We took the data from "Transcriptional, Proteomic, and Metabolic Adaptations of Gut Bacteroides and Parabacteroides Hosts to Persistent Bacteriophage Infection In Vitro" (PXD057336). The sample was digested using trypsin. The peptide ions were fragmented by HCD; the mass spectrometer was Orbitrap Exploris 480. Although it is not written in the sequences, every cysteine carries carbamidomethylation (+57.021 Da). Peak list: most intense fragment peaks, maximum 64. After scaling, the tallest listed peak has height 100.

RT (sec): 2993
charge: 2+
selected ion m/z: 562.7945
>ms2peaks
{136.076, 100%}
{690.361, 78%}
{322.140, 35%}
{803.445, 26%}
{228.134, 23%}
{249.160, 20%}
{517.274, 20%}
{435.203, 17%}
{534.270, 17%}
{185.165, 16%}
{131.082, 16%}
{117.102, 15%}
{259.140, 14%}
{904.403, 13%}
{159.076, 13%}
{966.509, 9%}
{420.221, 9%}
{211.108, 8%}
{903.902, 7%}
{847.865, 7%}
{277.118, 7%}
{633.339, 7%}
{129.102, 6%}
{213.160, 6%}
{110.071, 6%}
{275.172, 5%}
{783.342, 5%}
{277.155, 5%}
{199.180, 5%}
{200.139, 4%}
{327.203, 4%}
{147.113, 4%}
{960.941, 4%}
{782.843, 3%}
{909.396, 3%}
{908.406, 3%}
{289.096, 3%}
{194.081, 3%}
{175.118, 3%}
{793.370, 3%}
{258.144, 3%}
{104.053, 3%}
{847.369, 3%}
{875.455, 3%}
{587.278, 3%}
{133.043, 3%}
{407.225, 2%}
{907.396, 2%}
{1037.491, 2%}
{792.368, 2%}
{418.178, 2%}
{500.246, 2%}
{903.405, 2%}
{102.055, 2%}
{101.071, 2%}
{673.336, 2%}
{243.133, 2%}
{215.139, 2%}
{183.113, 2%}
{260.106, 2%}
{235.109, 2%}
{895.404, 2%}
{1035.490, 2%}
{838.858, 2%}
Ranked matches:
1. SAYIGVVCQK | firm, 99%
Modified residues: only the fixed ones
Chemical formula: C49H81N13O15S
Precursor mass error: +4.3 ppm
Share of listed intensity explained: 62%
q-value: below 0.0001
Precursor neutral mass: 1123.574 Da
Residues the ladder does not order: S1-A2
Annotation:
101.071 → immonium Q
129.102 → y1-H2O
131.082 → a2
133.043 → immonium C(cam)
136.076 → immonium Y
147.113 → y1
159.076 → b2
235.109 → internal-AY
249.160 → internal-YI-CO
258.144 → y2-NH3
260.106 → internal-VC
275.172 → y2
277.155 → internal-YI
289.096 → internal-CQ
322.140 → b3
418.178 → y3-NH3
435.203 → y3
534.270 → y4
633.339 → y5
673.336 → y6-NH3
690.361 → y6
803.445 → y7
966.509 → y8
Likely also present: VQVILECTEHKDSGMPGTSR/4 at m/z 561.77, with y1 175.118, b2 228.134, b3 327.203, y4 420.221, y5 517.274, y8 792.368, y9 907.396, y10 1035.490